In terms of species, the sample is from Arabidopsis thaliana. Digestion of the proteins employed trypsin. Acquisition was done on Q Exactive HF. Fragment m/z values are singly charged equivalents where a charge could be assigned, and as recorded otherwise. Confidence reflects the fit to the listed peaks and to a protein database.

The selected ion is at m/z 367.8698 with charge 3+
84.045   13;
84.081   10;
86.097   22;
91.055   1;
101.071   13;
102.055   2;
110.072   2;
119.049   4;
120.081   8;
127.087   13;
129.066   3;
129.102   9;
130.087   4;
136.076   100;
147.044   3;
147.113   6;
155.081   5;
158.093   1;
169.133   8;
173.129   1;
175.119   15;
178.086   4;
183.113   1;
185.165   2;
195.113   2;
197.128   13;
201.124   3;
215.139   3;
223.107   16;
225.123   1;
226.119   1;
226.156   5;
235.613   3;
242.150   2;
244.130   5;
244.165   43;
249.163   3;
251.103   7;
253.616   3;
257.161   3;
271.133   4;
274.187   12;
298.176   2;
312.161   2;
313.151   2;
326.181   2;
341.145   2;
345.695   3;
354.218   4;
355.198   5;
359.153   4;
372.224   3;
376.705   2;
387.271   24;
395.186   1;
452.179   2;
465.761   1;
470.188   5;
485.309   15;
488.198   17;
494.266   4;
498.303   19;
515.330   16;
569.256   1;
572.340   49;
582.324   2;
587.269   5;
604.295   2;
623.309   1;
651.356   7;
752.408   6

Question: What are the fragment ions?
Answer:
175.119  y1 +R
274.187  y2 +V
387.271  y3 +I
515.330  y4 +Q
372.224  y6++ +EV
244.130  b2 +KD
359.153  b3 +D
488.198  b4 +E
587.269  b5 +V
158.093  y1-NH3
257.161  y2-NH3
498.303  y4-NH3
226.119  b2-H2O
341.145  b3-H2O
470.188  b4-H2O
569.256  b5-H2O
84.045  imm E-H2O
84.081  imm K-NH3
86.097  imm L/I
101.071  imm Q
102.055  imm E

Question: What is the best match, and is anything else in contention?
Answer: KDDEVQIVR
ID confidence: very strong, 99%
Next best: none found

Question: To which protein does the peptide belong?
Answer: Large ribosomal subunit protein uL24z (RPL26A, P51414), residues 51 to 59.